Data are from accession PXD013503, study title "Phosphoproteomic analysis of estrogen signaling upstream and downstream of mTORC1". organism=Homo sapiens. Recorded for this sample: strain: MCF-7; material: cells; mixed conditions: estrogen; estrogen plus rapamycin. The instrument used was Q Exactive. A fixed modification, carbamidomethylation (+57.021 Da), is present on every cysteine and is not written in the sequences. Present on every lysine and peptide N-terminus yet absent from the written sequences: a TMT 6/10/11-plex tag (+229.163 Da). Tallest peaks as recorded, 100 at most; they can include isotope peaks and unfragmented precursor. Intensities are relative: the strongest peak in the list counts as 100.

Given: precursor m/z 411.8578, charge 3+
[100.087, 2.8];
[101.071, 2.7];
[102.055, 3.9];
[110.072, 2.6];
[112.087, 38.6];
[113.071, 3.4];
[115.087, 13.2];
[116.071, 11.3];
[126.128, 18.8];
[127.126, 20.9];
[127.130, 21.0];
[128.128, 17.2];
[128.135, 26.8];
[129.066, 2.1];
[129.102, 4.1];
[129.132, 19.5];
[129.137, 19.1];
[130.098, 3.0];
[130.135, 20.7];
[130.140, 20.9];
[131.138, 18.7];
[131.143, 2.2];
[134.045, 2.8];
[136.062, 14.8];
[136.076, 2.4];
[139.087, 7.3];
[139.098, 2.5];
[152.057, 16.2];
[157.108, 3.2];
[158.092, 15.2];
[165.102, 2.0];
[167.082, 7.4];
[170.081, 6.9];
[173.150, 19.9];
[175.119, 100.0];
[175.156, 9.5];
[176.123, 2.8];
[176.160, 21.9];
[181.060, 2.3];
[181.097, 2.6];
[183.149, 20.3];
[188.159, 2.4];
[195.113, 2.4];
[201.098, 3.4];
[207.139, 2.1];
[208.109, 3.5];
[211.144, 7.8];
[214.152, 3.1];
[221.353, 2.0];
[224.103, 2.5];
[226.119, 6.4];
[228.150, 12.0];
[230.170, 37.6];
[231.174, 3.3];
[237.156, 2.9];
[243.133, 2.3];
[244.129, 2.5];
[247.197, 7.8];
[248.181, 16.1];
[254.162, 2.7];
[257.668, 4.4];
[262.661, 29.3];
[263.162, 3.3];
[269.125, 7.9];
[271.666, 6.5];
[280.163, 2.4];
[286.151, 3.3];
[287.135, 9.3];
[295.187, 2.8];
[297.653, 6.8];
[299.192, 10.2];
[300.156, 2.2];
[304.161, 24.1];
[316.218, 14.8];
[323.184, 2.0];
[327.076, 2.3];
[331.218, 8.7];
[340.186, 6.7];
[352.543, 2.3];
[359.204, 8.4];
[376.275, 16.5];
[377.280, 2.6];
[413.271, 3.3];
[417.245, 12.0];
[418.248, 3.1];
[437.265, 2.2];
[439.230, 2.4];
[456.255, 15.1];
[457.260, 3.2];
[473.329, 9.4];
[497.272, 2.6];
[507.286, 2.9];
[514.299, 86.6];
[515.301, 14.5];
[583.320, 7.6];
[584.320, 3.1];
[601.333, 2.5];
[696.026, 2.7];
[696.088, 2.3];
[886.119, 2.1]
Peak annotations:
y1 175.12
y2 304.16
y3 417.25
y4 514.30
y1-18 157.11
y1-17 158.09
y2-18 286.15
y2-17 287.14
y4-17 497.27
y5-98 583.32
b2-98(2+) 228.15
internal-PIE 340.19
E immonium 102.06
R-17 immonium 112.09
intact tag 230.17
reporter ion 126.13
reporter ion 127.13
reporter ion 127.13
reporter ion 128.13
reporter ion 128.14
reporter ion 129.13
reporter ion 129.14
reporter ion 130.14
reporter ion 130.14
reporter ion 131.14
reporter ion 131.14
y1 13C 176.12
intact tag 13C 231.17
y3 13C 418.25
y4 13C 515.30
y5-98 13C 584.32
Leading candidate: S[Phospho]RS[Phospho]PIER (prob. 0.99)
Chemical formula: C42[13C]4H83N14[15N]O20P2
Calculated mass: 1232.5519 Da
Explained intensity: 58%
Backbone bonds with an ion: 4 of 6
From protein: Transcription cofactor vestigial-like protein 4 (VGLL4, Q14135)
Taxon: Homo sapiens
Residues whose order the peaks leave open: S1-S3